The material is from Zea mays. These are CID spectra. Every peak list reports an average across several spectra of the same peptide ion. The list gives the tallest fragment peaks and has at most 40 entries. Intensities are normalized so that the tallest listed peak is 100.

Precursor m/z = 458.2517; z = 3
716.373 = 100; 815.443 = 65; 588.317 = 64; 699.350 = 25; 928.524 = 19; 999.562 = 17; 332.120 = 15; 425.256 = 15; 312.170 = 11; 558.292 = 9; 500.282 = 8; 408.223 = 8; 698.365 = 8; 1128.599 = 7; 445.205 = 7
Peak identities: y2 = 312.17, y3 = 425.26, y4 = 588.32, y5 = 716.37, y6 = 815.44, y6²⁺ = 408.22, y7 = 928.52, y8 = 999.56, y8²⁺ = 500.28, y9 = 1128.60, b4 = 445.21, b5 = 558.29, y5-NH3 = 699.35, internal MEA = 332.12
Putative peptide: LMEALVQYLHR
Confidence: confident, 99%
Elemental formula: C62H101N17O16S | Monoisotopic mass: 1371.7333 Da | Matched intensity: 98% | Bond coverage: 8 of 10 | Residues the ladder does not order: L1-M2, H10-R11